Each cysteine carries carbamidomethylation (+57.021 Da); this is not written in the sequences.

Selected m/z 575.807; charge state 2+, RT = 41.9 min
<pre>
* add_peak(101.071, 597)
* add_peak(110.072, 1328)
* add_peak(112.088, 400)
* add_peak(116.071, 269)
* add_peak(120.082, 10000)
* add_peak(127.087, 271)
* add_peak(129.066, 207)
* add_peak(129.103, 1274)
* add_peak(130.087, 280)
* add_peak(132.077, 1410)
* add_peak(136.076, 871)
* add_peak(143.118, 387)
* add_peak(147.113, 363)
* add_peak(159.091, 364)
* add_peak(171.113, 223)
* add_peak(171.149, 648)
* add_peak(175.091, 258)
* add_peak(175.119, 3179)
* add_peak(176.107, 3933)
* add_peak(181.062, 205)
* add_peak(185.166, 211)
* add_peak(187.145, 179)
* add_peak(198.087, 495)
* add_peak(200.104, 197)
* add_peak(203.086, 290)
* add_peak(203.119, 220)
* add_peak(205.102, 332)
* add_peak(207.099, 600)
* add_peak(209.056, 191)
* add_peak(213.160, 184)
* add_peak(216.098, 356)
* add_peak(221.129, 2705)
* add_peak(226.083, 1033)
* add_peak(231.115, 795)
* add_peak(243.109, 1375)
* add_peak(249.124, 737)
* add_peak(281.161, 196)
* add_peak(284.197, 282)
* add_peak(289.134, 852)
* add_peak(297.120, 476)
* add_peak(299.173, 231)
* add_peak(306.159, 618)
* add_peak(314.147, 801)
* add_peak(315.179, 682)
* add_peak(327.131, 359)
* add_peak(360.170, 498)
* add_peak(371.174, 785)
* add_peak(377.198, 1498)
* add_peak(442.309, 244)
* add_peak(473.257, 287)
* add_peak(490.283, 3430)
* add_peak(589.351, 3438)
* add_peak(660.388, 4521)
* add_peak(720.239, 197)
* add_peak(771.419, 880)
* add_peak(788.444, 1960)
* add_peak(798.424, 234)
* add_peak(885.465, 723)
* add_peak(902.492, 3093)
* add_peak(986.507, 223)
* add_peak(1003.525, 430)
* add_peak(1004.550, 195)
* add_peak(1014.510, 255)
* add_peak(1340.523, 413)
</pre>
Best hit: FTNQAVLAMR (99%)
Modified residues: none; Chemical formula: C50H83N15O14S; Intensity explained: 72%; Backbone bonds with an ion: 9 of 9; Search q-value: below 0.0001; Protein: Flagellum-specific ATP synthase (fliI, A0A0B7GTG6); Location: 365-374; Order taken from the database: none
Peak annotations: {"imm F": 120.082, "y6": 660.388, "y5": 589.351, "y4": 490.283, "y1": 175.119, "y8": 902.492, "a2": 221.129, "y7": 788.444, "y3": 377.198, "internal NQ": 243.109, "y7-NH3": 771.419, "y2-NH3": 289.134, "internal NQA": 314.147, "b2-H2O": 231.115, "b2": 249.124, "y8-NH3": 885.465, "y2": 306.159, "imm Q": 101.071, "y3-NH3": 360.170, "internal TN-H2O": 198.087, "y9": 1003.525, "imm R-NH3": 112.088, "internal AV-CO": 143.118, "internal TN": 216.098, "internal AM": 203.086, "y4-NH3": 473.257, "internal AVL": 284.197, "internal AM-CO": 175.091, "internal QAV": 299.173, "internal AV": 171.113, "y9-NH3": 986.507, "internal VL-CO": 185.166, "internal QA": 200.104, "internal VL": 213.160}

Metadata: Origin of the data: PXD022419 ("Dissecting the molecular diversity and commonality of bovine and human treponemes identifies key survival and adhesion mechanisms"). Sample details: material: cell pellet. Digestion: trypsin. Instrument = Q Exactive.